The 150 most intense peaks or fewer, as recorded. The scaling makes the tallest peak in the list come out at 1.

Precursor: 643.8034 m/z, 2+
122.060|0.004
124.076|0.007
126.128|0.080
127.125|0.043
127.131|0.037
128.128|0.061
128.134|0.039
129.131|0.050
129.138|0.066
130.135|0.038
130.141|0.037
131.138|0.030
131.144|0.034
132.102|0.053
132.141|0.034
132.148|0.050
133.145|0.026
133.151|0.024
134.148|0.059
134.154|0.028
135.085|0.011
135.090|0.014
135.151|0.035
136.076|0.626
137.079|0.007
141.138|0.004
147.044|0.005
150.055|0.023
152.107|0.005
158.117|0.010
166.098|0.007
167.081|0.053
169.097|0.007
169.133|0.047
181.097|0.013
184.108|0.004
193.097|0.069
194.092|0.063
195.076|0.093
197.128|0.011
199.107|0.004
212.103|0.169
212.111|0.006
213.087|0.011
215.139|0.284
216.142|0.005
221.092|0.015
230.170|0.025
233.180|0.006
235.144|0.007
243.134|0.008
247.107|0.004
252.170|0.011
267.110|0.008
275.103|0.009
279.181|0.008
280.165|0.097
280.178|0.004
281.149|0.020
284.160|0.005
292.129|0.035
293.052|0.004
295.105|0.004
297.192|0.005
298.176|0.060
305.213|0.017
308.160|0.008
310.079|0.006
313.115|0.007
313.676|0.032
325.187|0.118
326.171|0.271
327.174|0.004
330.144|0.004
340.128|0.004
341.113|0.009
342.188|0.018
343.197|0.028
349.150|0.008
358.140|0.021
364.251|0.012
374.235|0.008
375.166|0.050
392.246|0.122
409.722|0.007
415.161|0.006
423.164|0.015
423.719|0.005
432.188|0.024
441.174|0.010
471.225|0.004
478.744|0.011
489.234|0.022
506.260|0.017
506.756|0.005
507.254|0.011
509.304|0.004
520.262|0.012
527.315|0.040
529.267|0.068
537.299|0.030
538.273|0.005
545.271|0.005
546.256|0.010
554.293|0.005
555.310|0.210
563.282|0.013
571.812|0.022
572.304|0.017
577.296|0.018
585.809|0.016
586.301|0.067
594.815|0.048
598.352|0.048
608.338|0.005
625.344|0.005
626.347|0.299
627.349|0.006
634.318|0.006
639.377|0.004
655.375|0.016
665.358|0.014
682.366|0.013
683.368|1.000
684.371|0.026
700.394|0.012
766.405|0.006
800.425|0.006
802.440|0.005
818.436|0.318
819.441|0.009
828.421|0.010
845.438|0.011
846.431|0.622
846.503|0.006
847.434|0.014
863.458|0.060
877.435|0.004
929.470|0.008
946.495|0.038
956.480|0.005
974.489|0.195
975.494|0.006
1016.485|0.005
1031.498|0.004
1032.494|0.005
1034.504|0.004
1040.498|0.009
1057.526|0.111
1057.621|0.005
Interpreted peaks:
* 126.128 = tag reporter
* 127.125 = tag reporter
* 127.131 = tag reporter
* 128.128 = tag reporter
* 128.134 = tag reporter
* 129.131 = tag reporter
* 129.138 = tag reporter
* 130.135 = tag reporter
* 130.141 = tag reporter
* 131.138 = tag reporter
* 131.144 = tag reporter
* 132.141 = tag reporter
* 132.148 = tag reporter
* 133.145 = tag reporter
* 133.151 = tag reporter
* 134.148 = tag reporter
* 134.154 = tag reporter
* 135.151 = tag reporter
* 136.076 = Y immonium
* 137.079 = Y immonium 13C
* 193.097 = int GY-CO
* 215.139 = y2-H3PO4+
* 216.142 = y2-H3PO4+ 13C
* 221.092 = int GY
* 292.129 = int YQ
* 295.105 = y2-H2O+
* 305.213 = whole tag
* 310.079 = int QT[+79.9663]
* 313.115 = y2+
* 343.197 = y3-H3PO4+
* 349.150 = int GYQ
* 364.251 = a1+
* 392.246 = b1+
* 423.164 = y3-H2O+
* 441.174 = y3+
* 506.260 = y4-H3PO4+
* 527.315 = a2+
* 537.299 = b2-H2O+
* 555.310 = b2+
* 563.282 = y5-H3PO4+
* 594.815 = precursor-H3PO4++
* 598.352 = a3+
* 608.338 = b3-H2O+
* 626.347 = b3+
* 627.349 = b3+ 13C
* 634.318 = y6-H3PO4+
* 655.375 = a4+
* 665.358 = b4-H2O+
* 683.368 = b4+
* 684.371 = b4+ 13C
* 818.436 = a5+
* 819.441 = a5+ 13C
* 828.421 = b5-H2O+
* 846.431 = b5+
* 847.434 = b5+ 13C
* 946.495 = a6+
* 956.480 = b6-H2O+
* 974.489 = b6+
* 975.494 = b6+ 13C
* 1057.526 = b7-H3PO4+
Proposed peptides:
- [+304.2071]-SYAGYQT[+79.9663]L (confidence 99%)
PTMs: a TMTpro tag on the N-terminus and phosphorylation on T7
Precursor mass error: +0.5 ppm
Explained intensity: 72%
Protein's organism: Homo sapiens
Precursor neutral mass: 1285.592 Da

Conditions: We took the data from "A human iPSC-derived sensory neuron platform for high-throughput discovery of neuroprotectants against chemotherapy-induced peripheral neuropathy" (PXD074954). This one is from Homo sapiens. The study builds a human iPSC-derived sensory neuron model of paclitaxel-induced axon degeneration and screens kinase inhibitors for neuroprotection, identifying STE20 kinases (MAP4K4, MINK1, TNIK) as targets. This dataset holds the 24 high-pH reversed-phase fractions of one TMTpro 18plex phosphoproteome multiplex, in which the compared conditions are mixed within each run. Sample details: run type: fraction series; extract: Fe-NTA phosphopeptide enrichment; fraction: 2. Enzymatic digestion was performed using trypsin. The fragmentation method was HCD, and the measurements were made on Orbitrap Ascend.